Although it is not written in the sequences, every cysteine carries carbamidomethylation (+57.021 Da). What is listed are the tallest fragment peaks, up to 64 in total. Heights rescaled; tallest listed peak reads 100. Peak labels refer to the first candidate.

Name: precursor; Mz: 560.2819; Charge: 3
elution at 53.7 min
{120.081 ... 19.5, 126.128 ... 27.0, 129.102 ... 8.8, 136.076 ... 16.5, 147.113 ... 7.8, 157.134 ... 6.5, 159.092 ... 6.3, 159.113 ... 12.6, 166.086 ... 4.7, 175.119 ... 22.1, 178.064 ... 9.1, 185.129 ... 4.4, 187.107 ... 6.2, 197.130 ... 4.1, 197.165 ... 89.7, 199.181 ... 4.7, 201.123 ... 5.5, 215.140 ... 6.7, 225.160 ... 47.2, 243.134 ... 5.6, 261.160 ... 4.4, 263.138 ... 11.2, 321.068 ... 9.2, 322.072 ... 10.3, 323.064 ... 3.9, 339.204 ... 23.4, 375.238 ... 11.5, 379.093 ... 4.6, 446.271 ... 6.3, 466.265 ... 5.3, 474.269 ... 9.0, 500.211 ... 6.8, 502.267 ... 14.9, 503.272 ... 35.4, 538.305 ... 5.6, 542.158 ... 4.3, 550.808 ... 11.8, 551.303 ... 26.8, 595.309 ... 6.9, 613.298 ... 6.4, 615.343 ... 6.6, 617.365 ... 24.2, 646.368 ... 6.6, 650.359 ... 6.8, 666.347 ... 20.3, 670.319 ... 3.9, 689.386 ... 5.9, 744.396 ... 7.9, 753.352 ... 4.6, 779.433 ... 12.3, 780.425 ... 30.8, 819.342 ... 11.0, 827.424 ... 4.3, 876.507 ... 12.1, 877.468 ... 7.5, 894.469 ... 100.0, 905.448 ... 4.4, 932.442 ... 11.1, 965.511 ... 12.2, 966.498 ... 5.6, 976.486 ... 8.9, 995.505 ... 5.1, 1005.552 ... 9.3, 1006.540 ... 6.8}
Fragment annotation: 147.113 y1+ +K; 466.265 y4+ +FTA; 595.309 y5+ +E; 666.347 y6+ +A; 779.433 y7+ +L; 995.505 y9+ +SE; 500.211 b4+; 613.298 b5+ +L; 129.102 y1-H2O+; 201.123 y2-NH3+; 753.352 b7-H2O+; 120.081 Imm-F
Proposed peptides:
* NQEQLASELAEFTAK | probable, 90%
Calculated mass: 1677.8210 Da | Backbone bonds with an ion: 8 of 14 | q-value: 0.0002 | Observed mass: 1677.824 Da | Stretches of unproven order: N1-Q4, S7-E8, F12-A14

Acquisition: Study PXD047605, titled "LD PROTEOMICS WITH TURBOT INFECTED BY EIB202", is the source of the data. The specimen is from Scophthalmus maximus. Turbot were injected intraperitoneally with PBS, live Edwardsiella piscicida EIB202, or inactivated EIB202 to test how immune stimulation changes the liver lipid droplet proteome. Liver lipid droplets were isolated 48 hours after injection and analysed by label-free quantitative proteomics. Conditions of this sample: material: liver lipid droplets; time: 48 hours post-injection; treatment: PBS injection (control). The proteins had been digested by trypsin. The instrument in this experiment was Q Exactive HF; ions were fragmented by HCD.